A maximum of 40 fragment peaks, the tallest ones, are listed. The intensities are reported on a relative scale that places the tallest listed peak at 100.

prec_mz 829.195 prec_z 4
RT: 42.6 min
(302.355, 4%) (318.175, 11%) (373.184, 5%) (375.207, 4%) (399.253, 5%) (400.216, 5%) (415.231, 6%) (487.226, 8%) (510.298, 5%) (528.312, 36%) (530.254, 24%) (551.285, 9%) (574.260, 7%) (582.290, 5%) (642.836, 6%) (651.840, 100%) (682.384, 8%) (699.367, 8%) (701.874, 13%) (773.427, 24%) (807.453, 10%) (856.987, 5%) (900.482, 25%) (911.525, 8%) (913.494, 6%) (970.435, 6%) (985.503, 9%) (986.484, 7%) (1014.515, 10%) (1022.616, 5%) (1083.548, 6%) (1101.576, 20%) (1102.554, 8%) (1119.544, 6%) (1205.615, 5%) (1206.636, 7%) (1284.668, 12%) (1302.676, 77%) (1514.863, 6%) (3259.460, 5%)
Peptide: KAGSALPGFANSPAGSTSVVLVPPAHGTLVPDGNK, 90%
Molecular formula: C147H237N41O46; Calculated monoisotopic mass: 3312.7466 Da; Share of listed intensity explained: 74%; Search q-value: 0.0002; Protein: Protein transport protein Sec16A (SEC16A, O15027)
Assigned peaks: 318.175 = y3 | 373.184 = PGFA internal | 415.231 = b5 | 487.226 = PGFAN internal | 510.298 = b6-H2O | 528.312 = b6 | 530.254 = y5 | 551.285 = b12(2+) | 574.260 = PGFANS internal | 642.836 = y13-H2O(2+) | 651.840 = y13(2+) | 682.384 = b8 | 807.453 = y16(2+) | 856.987 = y17(2+) | 900.482 = b10 | 1014.515 = b11 | 1083.548 = b12-H2O | 1101.576 = b12 | 1205.615 = y12 | 1284.668 = y13-H2O | 1302.676 = y13

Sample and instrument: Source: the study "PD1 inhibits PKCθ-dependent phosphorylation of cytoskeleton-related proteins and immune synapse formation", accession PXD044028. Material from Homo sapiens was analysed. The study asks which intracellular pathways PD1 engagement targets in primary human T cells, using phosphoproteomics and PKCθ co-immunoprecipitation. These runs are PKCθ immunoprecipitates from CD4 T cells triggered with TCR-stimulatory beads carrying PDL1 (PD1 triggering) or a control protein (TACI). Proteins were subjected to digestion with trypsin.